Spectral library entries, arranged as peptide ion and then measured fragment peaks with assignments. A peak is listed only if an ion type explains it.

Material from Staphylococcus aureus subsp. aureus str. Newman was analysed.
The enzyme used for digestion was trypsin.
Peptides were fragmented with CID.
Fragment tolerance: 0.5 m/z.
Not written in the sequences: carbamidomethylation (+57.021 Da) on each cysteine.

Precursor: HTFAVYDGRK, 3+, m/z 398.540
136.11 : 31 [Y immonium]
180.63 : 27 [y3(2+)]
238.12 : 15 [y4(2+)]
279.08 : 11 [b5(2+)]
319.77 : 100 [y5(2+)]
360.29 : 32 [y3]
369.32 : 19 [y6(2+)]
392.55 : 73 [prec-H2O(3+)]
439.25 : 47 [b4-H2O]
457.28 : 69 [b4]
475.33 : 98 [y4]
476.29 : 12 [y4 isotope]
478.41 : 31 [y8(2+)]
524.33 : 20 [b9(2+)]
528.90 : 64 [y9(2+)]
538.33 : 78 [b5-H2O]
539.38 : 12 [b5-H2O isotope]
556.35 : 80 [b5]
557.43 : 11 [b5 isotope]
638.42 : 86 [y5]
639.44 : 13 [y5 isotope]
834.45 : 8 [b7]
Assignment confidence: 99%

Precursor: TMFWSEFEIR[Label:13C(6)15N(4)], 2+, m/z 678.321
205.13 : 9 [a2]
233.14 : 12 [b2]
298.09 : 12 [y2]
380.19 : 18 [b3]
427.38 : 9 [y3]
538.32 : 11 [a4]
553.37 : 14 [y8-H2O(2+)]
562.28 : 50 [y8(2+)]
566.39 : 15 [b4]
574.41 : 17 [y4]
635.25 : 9 [b5-H2O]
669.42 : 21 [prec-H2O(2+)]
703.39 : 29 [y5]
790.50 : 100 [y6]
976.59 : 74 [y7]
1123.71 : 100 [y8]
Assignment confidence: 99%

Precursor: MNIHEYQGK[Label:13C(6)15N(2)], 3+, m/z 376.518
246.18 : 2 [b2]
385.33 : 4 [y6(2+)]
441.79 : 23 [y7(2+)]
496.36 : 1 [b4]
498.84 : 100 [y8(2+)]
503.51 : 3 [y4]
632.40 : 3 [y5]
769.49 : 2 [y6]
Assignment confidence: 99%